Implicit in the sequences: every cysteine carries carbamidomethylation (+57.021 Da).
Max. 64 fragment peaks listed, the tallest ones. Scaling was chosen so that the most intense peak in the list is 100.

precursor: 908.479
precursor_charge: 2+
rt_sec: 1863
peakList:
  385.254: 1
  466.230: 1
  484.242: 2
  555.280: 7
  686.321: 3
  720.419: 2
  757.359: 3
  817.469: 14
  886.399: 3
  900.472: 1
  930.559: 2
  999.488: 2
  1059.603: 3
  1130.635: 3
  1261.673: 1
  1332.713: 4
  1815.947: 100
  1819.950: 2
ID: [Gln->pyro-Glu]-QASTIAMAELPPTHPIR
Reliability: 0.99
Modifications: cyclisation to pyroglutamate on the N-terminus | Formula: C80H130N22O24S | Theoretical neutral mass: 1814.9349 Da | Source protein: 14-3-3 protein (AM587_10008175, W2MRI8) | Measured neutral mass: 1814.943 Da | Order taken from the database: Q1-I5, P12-H14, P15-R17
Ions assigned:
- 385.254: y3
- 466.230: b5-H2O
- 484.242: b5
- 555.280: b6
- 686.321: b7
- 720.419: y6
- 757.359: b8
- 817.469: y7
- 886.399: b9
- 930.559: y8
- 999.488: b10
- 1059.603: y9
- 1130.635: y10
- 1261.673: y11
- 1332.713: y12
- 1815.947: p

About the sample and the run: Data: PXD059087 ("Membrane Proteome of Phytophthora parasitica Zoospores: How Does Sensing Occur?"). The sample comes from Phytophthora nicotianae. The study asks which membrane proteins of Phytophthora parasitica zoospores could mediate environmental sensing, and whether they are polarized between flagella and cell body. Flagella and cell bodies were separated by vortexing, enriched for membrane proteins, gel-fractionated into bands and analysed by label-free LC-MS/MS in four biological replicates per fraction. Recorded for this sample: material: zoospore flagella membrane fraction; time: zoospore stage; medium: V8 liquid medium, then 2% water agar for 7 days, zoospores released in water; extract: membrane-enriched (Mem-PER), SDS-PAGE gel band in-gel tryptic digest. Enzymatic digestion was performed using trypsin. Instrument | timsTOF Pro.